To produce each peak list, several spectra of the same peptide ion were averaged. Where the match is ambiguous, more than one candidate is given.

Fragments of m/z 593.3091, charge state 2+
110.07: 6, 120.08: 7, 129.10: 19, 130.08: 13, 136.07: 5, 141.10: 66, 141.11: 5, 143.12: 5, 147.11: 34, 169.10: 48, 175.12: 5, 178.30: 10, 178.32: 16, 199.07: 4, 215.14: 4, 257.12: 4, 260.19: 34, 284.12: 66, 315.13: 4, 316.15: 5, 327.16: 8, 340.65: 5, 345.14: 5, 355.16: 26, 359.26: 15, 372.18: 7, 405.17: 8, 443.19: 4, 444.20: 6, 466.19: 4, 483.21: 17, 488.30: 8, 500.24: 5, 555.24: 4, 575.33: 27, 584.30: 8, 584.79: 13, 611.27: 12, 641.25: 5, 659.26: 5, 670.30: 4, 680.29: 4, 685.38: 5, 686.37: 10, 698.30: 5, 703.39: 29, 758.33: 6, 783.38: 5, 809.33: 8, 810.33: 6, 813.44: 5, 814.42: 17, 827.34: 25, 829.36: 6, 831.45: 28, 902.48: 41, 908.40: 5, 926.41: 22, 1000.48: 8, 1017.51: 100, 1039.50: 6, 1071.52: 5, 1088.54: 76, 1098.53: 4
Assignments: y(1)-H2O+ = 129.10, y(1)-NH3+ = 130.08, a(2)+ = 141.10, y(1)+ = 147.11, b(2)+ = 169.10, int(QQ) = 257.12, y(2)+ = 260.19, b(3)+ = 284.12, int(DAQ) = 315.13, int(SEV) = 316.15, a(4)+ = 327.16, int(QSE) = 345.14, b(4)+ = 355.16, y(3)+ = 359.26, int(DAQQ) = 443.19, int(QSEV) = 444.20, b(5)-NH3+ = 466.19, b(5)+ = 483.21, y(4)+ = 488.30, y(5)+ = 575.33, p-H2O++ = 584.30, p-NH3++ = 584.79, b(6)+ = 611.27, b(7)-H2O+ = 680.29, y(6)-H2O+ = 685.38, y(6)-NH3+ = 686.37, b(7)+ = 698.30, y(6)+ = 703.39, b(8)-H2O+ = 809.33, b(8)-H2O+ isotope = 810.33, y(7)-H2O+ = 813.44, y(7)-NH3+ = 814.42, b(8)+ = 827.34, y(7)+ = 831.45, y(8)+ = 902.48, b(9)-H2O+ = 908.40, b(9)+ = 926.41, y(9)-NH3+ = 1000.48, y(9)+ = 1017.51, b(10)+ = 1039.50, y(10)-NH3+ = 1071.52, y(10)+ = 1088.54
Proposed peptide: PADAQQSEVLK
Match confidence: 99%
Modified residues: none | Chemical formula: C50H84N14O19 | Explained intensity: 87% | Organism: Escherichia coli | Stretches of unproven order: none

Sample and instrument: Sample species: Escherichia coli. Fragmentation method: HCD.